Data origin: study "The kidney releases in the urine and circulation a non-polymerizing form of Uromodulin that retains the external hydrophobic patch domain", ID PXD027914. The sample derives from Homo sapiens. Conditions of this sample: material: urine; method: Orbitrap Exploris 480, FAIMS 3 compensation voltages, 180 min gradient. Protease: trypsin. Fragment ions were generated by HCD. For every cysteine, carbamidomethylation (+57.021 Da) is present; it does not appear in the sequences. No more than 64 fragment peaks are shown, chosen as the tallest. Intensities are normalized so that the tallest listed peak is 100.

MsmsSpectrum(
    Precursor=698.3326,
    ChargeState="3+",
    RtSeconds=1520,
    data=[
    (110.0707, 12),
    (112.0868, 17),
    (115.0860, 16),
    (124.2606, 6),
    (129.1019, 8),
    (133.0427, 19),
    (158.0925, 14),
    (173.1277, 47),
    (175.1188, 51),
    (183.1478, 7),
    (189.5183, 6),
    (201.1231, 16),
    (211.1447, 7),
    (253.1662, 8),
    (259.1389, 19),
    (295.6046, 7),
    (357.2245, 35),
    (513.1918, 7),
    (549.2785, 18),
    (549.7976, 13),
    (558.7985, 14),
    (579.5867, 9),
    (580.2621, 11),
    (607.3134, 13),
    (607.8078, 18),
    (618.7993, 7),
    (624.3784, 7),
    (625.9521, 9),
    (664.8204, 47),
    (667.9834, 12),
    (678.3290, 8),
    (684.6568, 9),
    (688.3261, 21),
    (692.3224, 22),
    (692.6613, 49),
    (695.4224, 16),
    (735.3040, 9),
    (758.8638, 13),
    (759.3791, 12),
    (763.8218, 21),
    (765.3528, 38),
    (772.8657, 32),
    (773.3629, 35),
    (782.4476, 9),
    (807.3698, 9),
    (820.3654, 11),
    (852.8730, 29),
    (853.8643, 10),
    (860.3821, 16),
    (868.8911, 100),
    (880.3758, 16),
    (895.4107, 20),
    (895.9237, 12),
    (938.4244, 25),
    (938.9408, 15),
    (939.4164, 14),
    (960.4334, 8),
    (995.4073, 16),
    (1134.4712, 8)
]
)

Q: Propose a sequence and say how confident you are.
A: SLRPIGASCRDDSECITR
Estimated confidence: confident, 99%

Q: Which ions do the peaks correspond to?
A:
y15²⁺	868.8911
y1	175.1188
p-NH3³⁺	692.6613
b12²⁺	664.8204
a2	173.1277
y6	765.3528
b14²⁺+i	773.3629
b3	357.2245
b14²⁺	772.8657
b15²⁺	852.8730
y16-NH3²⁺	938.4244
p-H2O³⁺	692.3224
y13²⁺	763.8218
y2-NH3	259.1389
immonium C(cam)	133.0427
y4	549.2785
immonium R-NH3	112.0868
y8	995.4073
y7	880.3758
b7	695.4224
b2	201.1231
y15-NH3²⁺	860.3821
y1-NH3	158.0925
b11²⁺	607.3134
b10²⁺	549.7976
y14²⁺	820.3654
y12²⁺	735.3040
b8	782.4476
y5	678.3290
y9-NH3	1134.4712
internal-PI-CO	183.1478
b6	624.3784
internal-PI	211.1447

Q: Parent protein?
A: Liver-expressed antimicrobial peptide 2 (LEAP2, Q969E1), residues 46 to 63.

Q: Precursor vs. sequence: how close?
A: Expected m/z 698.3336; deviation -1.4 ppm.

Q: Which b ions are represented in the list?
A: b2, b3, b6, b7, b8, b10, b11, b12, b14 and b15.

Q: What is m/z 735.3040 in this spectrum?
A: m/z 735.3040 is y12²⁺: the last 12 residues (ASCRDDSECITR), charge 2+.